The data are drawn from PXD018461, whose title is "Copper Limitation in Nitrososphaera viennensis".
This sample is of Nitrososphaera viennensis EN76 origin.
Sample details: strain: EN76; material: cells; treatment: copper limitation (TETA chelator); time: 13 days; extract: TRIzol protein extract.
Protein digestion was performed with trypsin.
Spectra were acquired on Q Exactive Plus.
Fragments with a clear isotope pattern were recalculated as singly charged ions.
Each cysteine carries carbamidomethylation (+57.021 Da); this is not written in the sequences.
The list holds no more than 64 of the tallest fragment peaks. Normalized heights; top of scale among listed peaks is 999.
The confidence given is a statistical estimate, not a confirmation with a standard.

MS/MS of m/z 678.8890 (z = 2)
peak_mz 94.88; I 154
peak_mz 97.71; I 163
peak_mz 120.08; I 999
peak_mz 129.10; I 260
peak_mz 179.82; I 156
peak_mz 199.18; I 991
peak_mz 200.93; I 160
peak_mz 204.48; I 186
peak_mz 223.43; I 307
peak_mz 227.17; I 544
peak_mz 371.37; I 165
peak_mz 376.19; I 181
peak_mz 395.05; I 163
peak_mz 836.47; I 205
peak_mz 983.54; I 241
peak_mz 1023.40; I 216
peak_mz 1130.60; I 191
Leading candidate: LLFFDLWFKK (90%)
Modified residues: none | Precursor error: -0.5 ppm | Share of listed intensity explained: 68% | Cleavages seen: 3 of 9 | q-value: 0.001 | Source protein: Oligoendopeptidase, pepF/M3 family (pepF, A0A060HNG9) | Protein positions: 116-125 | Stretches of unproven order: D5-K10
Assignments:
peak_mz 94.88; I 154; label ?
peak_mz 97.71; I 163; label ?
peak_mz 120.08; I 999; label imm. F
peak_mz 129.10; I 260; label y1-H2O
peak_mz 179.82; I 156; label ?
peak_mz 199.18; I 991; label a2
peak_mz 200.93; I 160; label ?
peak_mz 204.48; I 186; label ?
peak_mz 223.43; I 307; label ?
peak_mz 227.17; I 544; label b2
peak_mz 371.37; I 165; label ?
peak_mz 376.19; I 181; label int. FDL
peak_mz 395.05; I 163; label ?
peak_mz 836.47; I 205; label y6
peak_mz 983.54; I 241; label y7
peak_mz 1023.40; I 216; label ?
peak_mz 1130.60; I 191; label y8